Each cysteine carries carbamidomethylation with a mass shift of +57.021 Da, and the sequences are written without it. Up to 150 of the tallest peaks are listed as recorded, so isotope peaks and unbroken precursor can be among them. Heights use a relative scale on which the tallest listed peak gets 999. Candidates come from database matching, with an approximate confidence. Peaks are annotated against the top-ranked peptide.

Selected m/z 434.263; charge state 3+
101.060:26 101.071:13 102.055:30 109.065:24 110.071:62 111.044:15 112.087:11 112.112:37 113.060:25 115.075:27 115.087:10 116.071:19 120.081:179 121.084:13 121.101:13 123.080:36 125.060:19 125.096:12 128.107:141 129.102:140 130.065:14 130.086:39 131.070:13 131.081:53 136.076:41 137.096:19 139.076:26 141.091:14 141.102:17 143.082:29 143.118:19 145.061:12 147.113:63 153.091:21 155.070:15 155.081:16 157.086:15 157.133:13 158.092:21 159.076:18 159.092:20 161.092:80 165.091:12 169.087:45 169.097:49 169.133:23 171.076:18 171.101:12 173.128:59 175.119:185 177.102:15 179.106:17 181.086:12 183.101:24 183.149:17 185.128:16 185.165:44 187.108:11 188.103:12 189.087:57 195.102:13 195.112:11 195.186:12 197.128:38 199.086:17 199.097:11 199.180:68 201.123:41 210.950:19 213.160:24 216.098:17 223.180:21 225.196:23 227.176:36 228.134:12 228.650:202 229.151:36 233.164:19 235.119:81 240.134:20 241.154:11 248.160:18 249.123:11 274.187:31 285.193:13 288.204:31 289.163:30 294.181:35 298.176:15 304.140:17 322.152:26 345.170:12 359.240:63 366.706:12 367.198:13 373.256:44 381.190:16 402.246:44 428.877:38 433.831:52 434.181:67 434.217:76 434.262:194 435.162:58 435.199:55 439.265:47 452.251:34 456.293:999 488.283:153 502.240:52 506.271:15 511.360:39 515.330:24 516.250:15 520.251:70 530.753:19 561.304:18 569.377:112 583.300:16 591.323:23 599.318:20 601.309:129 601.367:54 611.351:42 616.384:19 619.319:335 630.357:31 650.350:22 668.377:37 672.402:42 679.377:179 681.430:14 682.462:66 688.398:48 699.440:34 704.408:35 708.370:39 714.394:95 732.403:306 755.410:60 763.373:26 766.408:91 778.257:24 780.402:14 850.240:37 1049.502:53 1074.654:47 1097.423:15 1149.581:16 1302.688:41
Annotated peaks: y1 +R at 175.119, y2 +L at 288.204, y3 +A at 359.240, y4 +P at 456.293, y4(2+) at 228.650, y5 +I at 569.377, y5(2+) at 285.193, y6 +L at 682.462, b2 +HP at 235.119, b3 +S at 322.152, b5 +PT at 520.251, b6 +V at 619.319, b7 +L at 732.403, b7(2+) at 366.706, y1-NH3 at 158.092, y4-NH3 at 439.265, b3-H2O at 304.140, b5-H2O at 502.240, b6-H2O at 601.309, b7-H2O at 714.394, a6 at 591.323, a7 at 704.408, precursor(3+) at 434.262, internal PA-CO at 141.102, internal AL-CO at 157.133, internal PA at 169.097, internal TV-CO at 173.128, internal AL at 185.128, internal VL-CO at 185.165, internal LI-CO at 199.180, internal TV at 201.123, internal VL at 213.160, internal LI at 227.176, internal PTV at 298.176, Imm-H at 110.071, Imm-R-NH3 at 112.087, y4(2+) 13C at 229.151
Putative peptide: HPSPTVLIPALR
Estimated confidence: confident, 99%
Calculated mass: 1299.7663 Da
Explained intensity: 49%
Backbone bonds with an ion: 9 of 11
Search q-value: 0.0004
Precursor neutral mass: 1299.767 Da
Residues the ladder does not order: H1-P2, P4-T5

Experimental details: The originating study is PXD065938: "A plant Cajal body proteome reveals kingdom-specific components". This sample is of Nicotiana benthamiana origin. Recorded for this sample: material: leaf nuclear fractions and isolated Cajal bodies; extract: fluorescence-activated sorted nuclei and particles, crosslink reversed; method: label-free, Orbitrap Exploris 480, top20 HCD; pooled peak list. Enzyme used for proteolysis: trypsin. Fragment m/z values are singly charged equivalents where a charge could be assigned, and as recorded otherwise.